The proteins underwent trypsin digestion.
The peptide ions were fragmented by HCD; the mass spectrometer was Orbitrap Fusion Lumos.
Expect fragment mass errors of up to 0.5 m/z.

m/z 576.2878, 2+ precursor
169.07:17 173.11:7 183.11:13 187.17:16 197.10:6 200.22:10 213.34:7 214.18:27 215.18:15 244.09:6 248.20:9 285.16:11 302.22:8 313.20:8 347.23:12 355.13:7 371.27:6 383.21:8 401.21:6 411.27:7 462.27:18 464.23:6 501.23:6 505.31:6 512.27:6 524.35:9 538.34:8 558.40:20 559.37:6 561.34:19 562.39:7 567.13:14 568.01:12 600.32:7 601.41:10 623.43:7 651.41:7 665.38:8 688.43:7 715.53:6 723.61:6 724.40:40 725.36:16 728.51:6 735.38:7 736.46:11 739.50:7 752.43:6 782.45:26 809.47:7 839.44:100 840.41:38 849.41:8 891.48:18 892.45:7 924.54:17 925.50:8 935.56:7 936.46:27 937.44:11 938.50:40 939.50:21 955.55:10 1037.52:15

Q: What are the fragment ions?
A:
347.23: y3 +ATR
462.27: y4 +D
561.34: y5 +V
724.40: y6 +Y
839.44: y7 +D
938.50: y8 +V
1037.52: y9 +V
214.18: b3 +GGV
313.20: b4 +V
197.10: b3-NH3
285.16: a4
567.13: p-H2O^2
562.39: y5 iso1
725.36: y6 iso1
840.41: y7 iso1
939.50: y8 iso1

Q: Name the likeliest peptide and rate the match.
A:
  GGVVDYVDATR [99%]

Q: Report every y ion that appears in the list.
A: y3, y4, y5, y6, y7, y8 and y9.

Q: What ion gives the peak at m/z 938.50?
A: You are looking at y8 at m/z 938.50, which corresponds to the last 8 residues (VDYVDATR), charge 1+.